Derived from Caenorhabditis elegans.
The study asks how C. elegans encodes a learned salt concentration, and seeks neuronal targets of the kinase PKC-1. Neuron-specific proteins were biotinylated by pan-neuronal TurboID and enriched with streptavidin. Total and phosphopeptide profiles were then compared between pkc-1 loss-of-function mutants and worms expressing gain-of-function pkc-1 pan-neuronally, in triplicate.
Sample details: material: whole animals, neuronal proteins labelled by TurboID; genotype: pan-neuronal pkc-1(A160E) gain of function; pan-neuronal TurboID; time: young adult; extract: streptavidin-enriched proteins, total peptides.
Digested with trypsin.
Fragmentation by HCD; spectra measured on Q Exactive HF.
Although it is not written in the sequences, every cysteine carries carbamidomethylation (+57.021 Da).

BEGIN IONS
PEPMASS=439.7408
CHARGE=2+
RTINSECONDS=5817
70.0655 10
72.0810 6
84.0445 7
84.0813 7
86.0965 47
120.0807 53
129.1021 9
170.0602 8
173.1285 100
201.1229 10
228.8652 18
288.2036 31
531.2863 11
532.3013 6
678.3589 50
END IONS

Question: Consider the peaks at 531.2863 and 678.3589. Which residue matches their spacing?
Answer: The observed gap, 147.0726, agrees with the residue mass of phenylalanine (F), 147.0684.

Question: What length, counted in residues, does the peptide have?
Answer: The peptide has 7 residues.

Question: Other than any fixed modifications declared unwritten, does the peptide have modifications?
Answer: Nope.

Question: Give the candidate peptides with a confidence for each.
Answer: {"SIFQDLR": 0.90}

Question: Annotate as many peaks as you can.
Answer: 288.2036 = y2, 531.2863 = y4, 678.3589 = y5, 201.1229 = b2, 173.1285 = a2, 84.0445 = Q-NH3 immonium, 86.0965 = L/I immonium, 120.0807 = F immonium

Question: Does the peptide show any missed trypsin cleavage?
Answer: None present.

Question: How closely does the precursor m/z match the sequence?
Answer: The calculated m/z is 439.7402, so the error is +1.5 ppm.

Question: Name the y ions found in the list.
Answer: y2, y4 and y5.